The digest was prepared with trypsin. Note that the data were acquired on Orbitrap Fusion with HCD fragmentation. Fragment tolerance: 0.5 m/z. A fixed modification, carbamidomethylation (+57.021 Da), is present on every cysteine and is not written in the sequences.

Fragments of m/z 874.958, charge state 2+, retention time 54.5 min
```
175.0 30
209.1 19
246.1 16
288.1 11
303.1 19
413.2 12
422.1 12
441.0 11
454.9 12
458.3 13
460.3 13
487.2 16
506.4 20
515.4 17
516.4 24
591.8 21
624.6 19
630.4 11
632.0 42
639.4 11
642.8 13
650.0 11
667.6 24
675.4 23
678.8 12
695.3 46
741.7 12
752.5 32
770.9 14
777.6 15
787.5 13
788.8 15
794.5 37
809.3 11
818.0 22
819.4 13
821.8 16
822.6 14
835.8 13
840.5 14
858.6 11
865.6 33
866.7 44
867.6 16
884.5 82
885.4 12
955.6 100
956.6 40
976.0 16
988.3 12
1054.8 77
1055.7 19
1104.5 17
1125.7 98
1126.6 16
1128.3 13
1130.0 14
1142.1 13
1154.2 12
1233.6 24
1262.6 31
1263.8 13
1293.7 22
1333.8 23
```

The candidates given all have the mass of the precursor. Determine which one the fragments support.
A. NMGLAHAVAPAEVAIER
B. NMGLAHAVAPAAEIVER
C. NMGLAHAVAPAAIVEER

Candidate B: NMGLAHAVAPAAEIVER. Count of matched b and y ions: 19 for A, 22 for B and 20 for C.

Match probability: 99%
Ion assignments:
175.0	y1
246.1	b2
303.1	b3
487.2	b5
516.4	y4
624.6	b6
632.0	y12^2+
667.6	y13^2+ or a7
695.3	b7
752.5	y15^2+
777.6	b8-NH3
787.5	y7
794.5	b8
818.0	y16^2+
865.6	b9
884.5	y8
885.4	y8 isotope
955.6	y9
956.6	y9 isotope
1054.8	y10
1055.7	y10 isotope
1104.5	b12
1125.7	y11
1126.6	y11 isotope
1233.6	b13
1262.6	y12
1333.8	y13